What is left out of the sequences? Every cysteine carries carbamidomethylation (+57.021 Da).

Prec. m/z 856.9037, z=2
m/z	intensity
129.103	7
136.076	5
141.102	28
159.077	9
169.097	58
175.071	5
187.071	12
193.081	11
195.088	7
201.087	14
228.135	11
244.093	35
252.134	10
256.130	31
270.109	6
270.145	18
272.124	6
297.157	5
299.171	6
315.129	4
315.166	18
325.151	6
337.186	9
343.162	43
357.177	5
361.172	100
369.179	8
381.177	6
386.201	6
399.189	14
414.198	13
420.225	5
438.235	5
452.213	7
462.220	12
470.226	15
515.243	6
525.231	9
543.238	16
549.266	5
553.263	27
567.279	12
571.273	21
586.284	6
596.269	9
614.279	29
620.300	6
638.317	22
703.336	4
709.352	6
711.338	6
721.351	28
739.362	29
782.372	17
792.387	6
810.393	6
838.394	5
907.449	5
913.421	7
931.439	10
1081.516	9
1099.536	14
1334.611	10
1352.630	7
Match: DAGVAEAPAPATEATPASS (firm, 99%)
Molecular formula: C71H113N19O30 | Calculated mass: 1711.7901 Da | Error: +1.6 ppm | Intensity explained: 78% | Bond coverage: 11 of 18 | From protein: Tryptophan--tRNA ligase, cytoplasmic (BJF96_g5397, A0AA45ALC2) | Species: Verticillium dahliae | Precursor neutral mass: 1711.793 Da | Order not shown by the fragments: D1-A2, P10-A14, P16-A17
Labelled peaks: 141.102 is internal-AP-CO, 159.077 is a2, 169.097 is internal-AP, 175.071 is y2-H2O, 187.071 is b2, 193.081 is y2, 201.087 is internal-AE, 228.135 is internal-AGV, 244.093 is b3, 252.134 is internal-PAT-H2O, 256.130 is internal-PAS, 270.145 is internal-PAT, 272.124 is internal-AEA, 299.171 is internal-AGVA, 315.166 is a4, 325.151 is b4-H2O, 337.186 is internal-APAP, 343.162 is b4, 357.177 is internal-GVAE, 361.172 is y4, 369.179 is internal-AEAP, 386.201 is a5, 399.189 is internal-PATE, 414.198 is b5, 438.235 is internal-PAPAT, 462.220 is y5, 470.226 is internal-PATEA, 515.243 is y6-H2O, 525.231 is b6-H2O, 543.238 is b6, 567.279 is internal-PAPATE, 571.273 is internal-PATEAT, 586.284 is a7, 596.269 is b7-H2O, 614.279 is b7, 711.338 is b8, 782.372 is b9, 913.421 is y10-H2O, 931.439 is y10, 1081.516 is y12-H2O, 1099.536 is y12, 1334.611 is b15-H2O, 1352.630 is b15

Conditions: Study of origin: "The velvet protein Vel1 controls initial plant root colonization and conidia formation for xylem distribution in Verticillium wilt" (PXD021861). The material is from Verticillium dahliae JR2. Sample details: strain: JR2; material: mycelium; medium: potato dextrose medium; time: 72 h growth; extract: GFP-Trap affinity pull-down. Proteolysis: trypsin. MS instrument: Q Exactive HF. Fragment peaks have been charge-reduced to 1+ wherever their charge could be determined.